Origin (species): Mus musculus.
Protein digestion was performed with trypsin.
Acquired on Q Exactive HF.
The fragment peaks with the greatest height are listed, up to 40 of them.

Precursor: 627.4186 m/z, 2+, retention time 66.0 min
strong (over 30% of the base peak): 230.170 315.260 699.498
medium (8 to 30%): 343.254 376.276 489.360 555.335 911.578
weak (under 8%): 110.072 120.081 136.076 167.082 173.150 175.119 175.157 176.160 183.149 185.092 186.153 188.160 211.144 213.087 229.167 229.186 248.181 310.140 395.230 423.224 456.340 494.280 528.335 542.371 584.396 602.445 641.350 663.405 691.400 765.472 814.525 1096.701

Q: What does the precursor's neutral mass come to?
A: M = (m/z − 1.00728) × 2 = 1252.823 Da.

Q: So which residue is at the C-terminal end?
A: Lysine [K].

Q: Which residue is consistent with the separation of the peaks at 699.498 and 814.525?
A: Gap 115.027: aspartate (D), residue mass 115.027.

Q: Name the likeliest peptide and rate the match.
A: (tmt)-LPDPLLK(tmt)
Reliability: 0.99
Alternatives: none

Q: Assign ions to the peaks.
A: {"183.149": "PL-CO internal", "185.092": "PD-CO internal", "211.144": "PL internal", "213.087": "PD internal", "230.170": "cleaved tag", "310.140": "PDP internal", "315.260": "a1", "343.254": "b1", "376.276": "y1", "423.224": "PDPL internal", "489.360": "y2", "555.335": "b3", "602.445": "y3", "699.498": "y4", "765.472": "b5", "814.525": "y5", "911.578": "y6"}

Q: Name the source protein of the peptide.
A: Lysosomal acid lipase/cholesteryl ester hydrolase (Lipa, Q9Z0M5), residues 217 to 223.

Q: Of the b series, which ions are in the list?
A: b1, b3 and b5.

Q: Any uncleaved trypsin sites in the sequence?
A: No site was missed.

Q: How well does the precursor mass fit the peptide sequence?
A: m/z calculated: 627.4153. Resulting error: +5.3 ppm.